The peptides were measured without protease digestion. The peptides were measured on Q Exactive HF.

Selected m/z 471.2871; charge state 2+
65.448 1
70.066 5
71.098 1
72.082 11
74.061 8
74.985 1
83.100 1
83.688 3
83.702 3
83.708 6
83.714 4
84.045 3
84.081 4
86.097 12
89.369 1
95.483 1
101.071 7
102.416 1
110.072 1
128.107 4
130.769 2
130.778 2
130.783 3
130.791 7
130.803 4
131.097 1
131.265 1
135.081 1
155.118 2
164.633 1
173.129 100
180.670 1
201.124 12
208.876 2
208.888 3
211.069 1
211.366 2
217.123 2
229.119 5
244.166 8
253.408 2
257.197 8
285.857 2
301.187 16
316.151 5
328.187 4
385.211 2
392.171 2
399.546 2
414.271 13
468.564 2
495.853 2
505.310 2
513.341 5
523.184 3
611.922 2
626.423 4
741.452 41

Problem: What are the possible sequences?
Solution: TVDLVIGPK
ID confidence: confident

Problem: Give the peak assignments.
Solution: 173.129 = a2, 741.452 = y7, 301.187 = y3, 414.271 = y4, 201.124 = b2, 86.097 = immonium L/I, 72.082 = immonium V, 244.166 = y2, 74.061 = a1, 229.119 = internal DL, 513.341 = y5, 316.151 = b3, 70.066 = immonium P, 626.423 = y6, 328.187 = internal VDL, 84.081 = immonium K-NH3

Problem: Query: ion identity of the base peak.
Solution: The peak at m/z 173.129 is a2: the first 2 residues (TV), charge 1+, minus CO.